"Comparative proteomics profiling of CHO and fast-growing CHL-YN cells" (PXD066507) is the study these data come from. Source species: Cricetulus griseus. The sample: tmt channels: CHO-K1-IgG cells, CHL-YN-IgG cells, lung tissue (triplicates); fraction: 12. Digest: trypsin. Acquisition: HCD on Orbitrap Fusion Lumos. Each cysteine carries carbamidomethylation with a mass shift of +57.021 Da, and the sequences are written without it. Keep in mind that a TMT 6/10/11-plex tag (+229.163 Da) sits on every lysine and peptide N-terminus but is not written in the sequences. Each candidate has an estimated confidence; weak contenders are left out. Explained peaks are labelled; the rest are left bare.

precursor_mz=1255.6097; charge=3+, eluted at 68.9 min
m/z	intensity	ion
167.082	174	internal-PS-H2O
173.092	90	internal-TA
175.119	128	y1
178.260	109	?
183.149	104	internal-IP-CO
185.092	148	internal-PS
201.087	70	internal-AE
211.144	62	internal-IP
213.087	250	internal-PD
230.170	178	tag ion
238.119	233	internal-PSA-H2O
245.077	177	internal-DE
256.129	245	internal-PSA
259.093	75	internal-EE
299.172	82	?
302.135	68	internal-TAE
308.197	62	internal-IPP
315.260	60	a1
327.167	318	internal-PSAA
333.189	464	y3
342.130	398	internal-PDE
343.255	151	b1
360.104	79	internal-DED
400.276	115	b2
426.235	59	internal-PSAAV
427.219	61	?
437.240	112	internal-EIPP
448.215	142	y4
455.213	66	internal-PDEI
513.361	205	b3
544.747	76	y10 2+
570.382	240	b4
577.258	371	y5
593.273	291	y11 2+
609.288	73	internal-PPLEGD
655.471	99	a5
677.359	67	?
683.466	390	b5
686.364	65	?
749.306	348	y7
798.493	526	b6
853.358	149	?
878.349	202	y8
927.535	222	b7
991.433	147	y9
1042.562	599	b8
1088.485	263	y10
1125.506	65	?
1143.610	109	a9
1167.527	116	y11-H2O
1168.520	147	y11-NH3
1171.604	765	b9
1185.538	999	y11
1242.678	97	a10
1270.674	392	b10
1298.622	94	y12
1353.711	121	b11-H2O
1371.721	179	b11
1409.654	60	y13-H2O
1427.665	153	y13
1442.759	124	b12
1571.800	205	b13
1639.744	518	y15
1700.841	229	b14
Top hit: LGLGIDEDEVTAEEPSAAVPDEIPPLEGDEDASR 99%
Modified residues: only the fixed ones
Molecular formula: C157[13C]4H255N38[15N]O64
Precursor error: +1.9 ppm
Share of listed intensity explained: 95%
Backbone bonds with an ion: 26 of 33
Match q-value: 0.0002
Neutral mass: 3763.807 Da
Stretches of unproven order: P15-V19, P20-D21, G28-D29, A32-S33